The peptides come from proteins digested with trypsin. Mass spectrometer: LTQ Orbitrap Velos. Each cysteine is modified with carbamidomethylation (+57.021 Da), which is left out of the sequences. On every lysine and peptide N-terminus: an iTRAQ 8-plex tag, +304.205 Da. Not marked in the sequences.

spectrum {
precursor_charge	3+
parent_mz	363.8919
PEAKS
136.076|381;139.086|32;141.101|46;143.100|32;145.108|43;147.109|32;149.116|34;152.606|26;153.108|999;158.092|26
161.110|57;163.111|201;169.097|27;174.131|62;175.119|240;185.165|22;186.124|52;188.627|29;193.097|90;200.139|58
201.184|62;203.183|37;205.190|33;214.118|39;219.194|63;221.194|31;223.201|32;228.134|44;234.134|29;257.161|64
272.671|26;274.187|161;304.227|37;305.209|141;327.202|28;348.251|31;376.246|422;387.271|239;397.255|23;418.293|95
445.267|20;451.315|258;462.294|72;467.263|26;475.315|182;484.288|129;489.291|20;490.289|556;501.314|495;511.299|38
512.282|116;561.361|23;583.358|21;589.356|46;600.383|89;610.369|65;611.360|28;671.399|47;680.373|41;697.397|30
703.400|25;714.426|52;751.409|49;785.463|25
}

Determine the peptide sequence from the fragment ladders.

Precursor m/z = 363.8919, charge = 3+, neutral mass = 1088.654 Da.

y series, reading in from the C-terminus, initial value water plus a proton (19.018):
y1 175.119: +156.101 = R
y2 274.187: +99.068 = V
y3 387.271: +113.084 = L/I
y4 501.314: +114.043 = N
y5 600.383: +99.069 = V
y6 714.426: +114.043 = N
Gap between the last y ion and the whole peptide (MH+): 375.24 = A with the terminal +304.21

b ions, from the N-terminus, starting at a proton (1.007):
b1 376.246: +375.239 = A with the terminal +304.21
b2 490.289: +114.043 = N
b3 589.356: +99.067 = V
b4 703.400: +114.044 = N
From the last b ion to the whole peptide (MH+, less water): 368.25 = a stretch of undetermined residues

We match the spectrum to ANVNLVR, calculated mass 1088.661 Da. The steps do not tell L from I, so the letters chosen there are not shown by the ladders.

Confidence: 99%
Fragment assignments: {"175.119": "y1+", "274.187": "y2+", "387.271": "y3+", "501.314": "y4+", "600.383": "y5+", "714.426": "y6+", "376.246": "b1+", "490.289": "b2+", "589.356": "b3+", "703.400": "b4+", "158.092": "y1-NH3+", "257.161": "y2-NH3+", "484.288": "y4-NH3+", "583.358": "y5-NH3+", "697.397": "y6-NH3+", "348.251": "a1+", "462.294": "a2+", "561.361": "a3+", "186.124": "internal NV-CO", "200.139": "internal NL-CO", "214.118": "internal NV", "228.134": "internal NL", "327.202": "internal VNL"}